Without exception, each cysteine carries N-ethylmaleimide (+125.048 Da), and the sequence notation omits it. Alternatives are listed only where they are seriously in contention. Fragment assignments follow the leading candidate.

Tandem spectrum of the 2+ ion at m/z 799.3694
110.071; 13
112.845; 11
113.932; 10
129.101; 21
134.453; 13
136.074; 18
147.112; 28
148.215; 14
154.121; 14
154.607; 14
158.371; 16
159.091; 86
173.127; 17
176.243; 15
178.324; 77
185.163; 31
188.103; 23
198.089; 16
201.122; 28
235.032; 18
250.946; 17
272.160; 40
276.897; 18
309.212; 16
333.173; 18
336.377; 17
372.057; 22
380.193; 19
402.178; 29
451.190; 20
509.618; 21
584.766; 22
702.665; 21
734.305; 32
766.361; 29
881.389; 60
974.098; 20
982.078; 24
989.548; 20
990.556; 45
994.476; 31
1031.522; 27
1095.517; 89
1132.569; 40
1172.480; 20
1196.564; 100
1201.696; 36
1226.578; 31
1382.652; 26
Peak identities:
y1-H2O	129.10
y1	147.11
imm(W)	159.09
a2	188.10
b2-H2O	198.09
b3	402.18
y7	766.36
y8	881.39
y9	994.48
y10-CH4SO	1031.52
y10	1095.52
y11-CH4SO	1132.57
y11	1196.56
y12	1382.65
First choice: NTWTTIDM(ox)GGMNLK
Reliability: 0.50
Other possibilities: NTWTTIDMGGM(ox)NLK, probability 0.45
Measured neutral mass: 1596.724 Da

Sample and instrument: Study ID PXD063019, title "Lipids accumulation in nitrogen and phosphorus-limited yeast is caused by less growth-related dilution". The study's record names Yarrowia lipolytica and Rhodotorula toruloides. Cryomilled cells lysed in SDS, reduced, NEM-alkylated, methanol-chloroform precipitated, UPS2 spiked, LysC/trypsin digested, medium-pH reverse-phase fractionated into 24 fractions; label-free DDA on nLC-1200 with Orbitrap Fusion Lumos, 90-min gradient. Experimental condition: strain: IFO0880; material: cells; method: label-free data-dependent acquisition, Orbitrap Fusion Lumos. The protease here was trypsin. Acquired with HCD fragmentation.